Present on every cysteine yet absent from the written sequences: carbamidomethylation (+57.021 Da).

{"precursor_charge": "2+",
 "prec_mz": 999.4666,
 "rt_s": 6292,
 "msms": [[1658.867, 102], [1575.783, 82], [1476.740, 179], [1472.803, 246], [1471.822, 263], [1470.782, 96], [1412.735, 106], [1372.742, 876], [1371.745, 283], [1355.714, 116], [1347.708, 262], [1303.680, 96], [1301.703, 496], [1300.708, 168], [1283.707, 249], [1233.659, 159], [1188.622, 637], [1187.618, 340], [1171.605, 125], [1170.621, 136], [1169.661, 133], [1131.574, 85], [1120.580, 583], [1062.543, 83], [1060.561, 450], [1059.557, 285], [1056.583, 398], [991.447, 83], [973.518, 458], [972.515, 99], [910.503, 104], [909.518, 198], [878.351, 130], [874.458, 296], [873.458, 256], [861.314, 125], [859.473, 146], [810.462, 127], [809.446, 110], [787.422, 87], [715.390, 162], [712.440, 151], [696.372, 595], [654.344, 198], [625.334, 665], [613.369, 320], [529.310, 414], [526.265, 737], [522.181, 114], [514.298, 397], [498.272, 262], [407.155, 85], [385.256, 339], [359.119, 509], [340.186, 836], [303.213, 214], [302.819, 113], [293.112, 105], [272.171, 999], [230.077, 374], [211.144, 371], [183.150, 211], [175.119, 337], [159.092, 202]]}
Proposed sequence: NDEYENLFNM(+15.99)VVEIPR (prob. 0.99)
PTMs: oxidation on M10; Theoretical neutral mass: 1996.9200 Da; Error: -0.7 ppm; Matched intensity: 41%; Backbone bonds with an ion: 14 of 15; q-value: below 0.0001; Protein's organism: Mus musculus; Precursor neutral mass: 1996.919 Da; Residues whose order the peaks leave open: N1-D2
Ion assignments:
175.119,y1
272.171,y2
385.256,y3
514.298,y4
613.369,y5
712.440,y6
859.473,y7
973.518,y8
1120.580,y9
1233.659,y10
1347.708,y11
1476.740,y12
230.077,b2
359.119,b3
522.181,b4
878.351,b7
909.518,y8-64
1056.583,y9-64
1169.661,y10-64
1283.707,y11-64
340.186,int EIP
407.155,int YEN

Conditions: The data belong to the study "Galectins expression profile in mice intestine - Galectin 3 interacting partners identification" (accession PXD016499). Sample from Mus musculus. Sample conditions: strain: C57BL/6; material: jejunum enterocytes. The protein sample was treated with trypsin for digestion. These are HCD spectra.